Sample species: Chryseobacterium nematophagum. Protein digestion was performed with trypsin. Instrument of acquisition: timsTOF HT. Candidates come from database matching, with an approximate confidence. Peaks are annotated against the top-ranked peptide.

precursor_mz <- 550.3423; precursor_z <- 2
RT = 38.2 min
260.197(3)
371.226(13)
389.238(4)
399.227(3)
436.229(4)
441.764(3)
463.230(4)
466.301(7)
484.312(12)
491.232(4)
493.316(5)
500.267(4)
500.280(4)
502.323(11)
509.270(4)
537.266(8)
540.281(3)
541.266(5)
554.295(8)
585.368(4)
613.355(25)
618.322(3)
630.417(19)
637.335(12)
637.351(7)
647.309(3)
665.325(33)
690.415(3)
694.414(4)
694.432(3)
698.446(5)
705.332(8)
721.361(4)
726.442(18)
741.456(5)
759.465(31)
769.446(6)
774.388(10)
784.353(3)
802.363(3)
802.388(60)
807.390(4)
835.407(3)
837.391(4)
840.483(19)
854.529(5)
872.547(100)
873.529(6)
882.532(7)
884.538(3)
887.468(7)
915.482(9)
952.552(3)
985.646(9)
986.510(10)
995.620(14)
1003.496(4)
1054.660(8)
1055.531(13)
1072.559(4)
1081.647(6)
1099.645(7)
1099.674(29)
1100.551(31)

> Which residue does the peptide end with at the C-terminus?
Lysine (K).

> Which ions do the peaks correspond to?
260.197  y2+ +IK
389.238  y3+ +E
502.323  y4+ +L
630.417  y5+ +K
759.465  y6+ +E
872.547  y7+ +L
985.646  y8+ +I
493.316  y8++
840.483  b7+
371.226  y3-H2O+
484.312  y4-H2O+
741.456  y6-H2O+
854.529  y7-H2O+
694.414  b6-NH3+
1099.674  prec+

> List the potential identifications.
NILEKLEIK
Assignment confidence: secure, 99%

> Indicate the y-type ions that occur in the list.
y2, y3, y4, y5, y6, y7 and y8.

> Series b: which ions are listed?
b7.

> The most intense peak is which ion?
Identity of m/z 872.547: y7+ - the last 7 residues (LEKLEIK), charge 1+.